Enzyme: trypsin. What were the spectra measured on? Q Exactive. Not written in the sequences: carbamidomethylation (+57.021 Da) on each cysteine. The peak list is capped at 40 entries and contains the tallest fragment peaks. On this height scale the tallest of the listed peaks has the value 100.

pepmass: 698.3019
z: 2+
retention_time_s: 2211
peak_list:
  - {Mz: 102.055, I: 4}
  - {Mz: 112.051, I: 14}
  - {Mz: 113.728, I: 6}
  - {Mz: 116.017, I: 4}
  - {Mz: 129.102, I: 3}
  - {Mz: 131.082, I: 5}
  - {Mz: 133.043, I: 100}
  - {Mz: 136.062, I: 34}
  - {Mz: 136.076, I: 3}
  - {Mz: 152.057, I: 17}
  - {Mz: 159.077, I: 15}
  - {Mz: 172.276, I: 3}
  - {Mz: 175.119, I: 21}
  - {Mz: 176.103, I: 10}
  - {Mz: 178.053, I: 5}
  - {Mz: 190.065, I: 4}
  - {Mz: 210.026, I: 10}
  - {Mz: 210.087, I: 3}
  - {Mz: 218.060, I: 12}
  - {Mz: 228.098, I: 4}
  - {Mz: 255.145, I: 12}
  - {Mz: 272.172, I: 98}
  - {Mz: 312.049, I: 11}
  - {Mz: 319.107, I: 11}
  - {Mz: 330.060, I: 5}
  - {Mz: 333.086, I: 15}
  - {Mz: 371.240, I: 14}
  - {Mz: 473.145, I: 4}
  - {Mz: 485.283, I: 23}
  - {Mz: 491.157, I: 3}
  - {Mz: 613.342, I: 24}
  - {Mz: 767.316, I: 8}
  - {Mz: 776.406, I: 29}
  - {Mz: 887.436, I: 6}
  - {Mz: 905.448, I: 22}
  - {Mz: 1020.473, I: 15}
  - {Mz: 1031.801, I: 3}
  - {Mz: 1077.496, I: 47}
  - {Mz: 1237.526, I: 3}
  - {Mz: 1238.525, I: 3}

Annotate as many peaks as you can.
{"102.055": "Imm-E", "131.082": "a2", "133.043": "Imm-C(cam)", "136.076": "Imm-Y", "159.077": "b2", "175.119": "y1", "190.065": "internal GC-CO", "218.060": "internal GC", "255.145": "y2-NH3", "272.172": "y2", "319.107": "b3", "333.086": "internal CGD", "371.240": "y3", "473.145": "b5-H2O", "485.283": "y4", "491.157": "b5", "613.342": "y5", "776.406": "y6", "887.436": "y7-H2O", "905.448": "y7", "1020.473": "y8", "1077.496": "y9", "1237.526": "y10", "1238.525": "y10 M+1"}

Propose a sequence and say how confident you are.
TGCGDEYQNVPR (prob. 99%)

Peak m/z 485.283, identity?
For m/z 485.283, the assignment is y4: the last 4 residues (NVPR), charge 1+.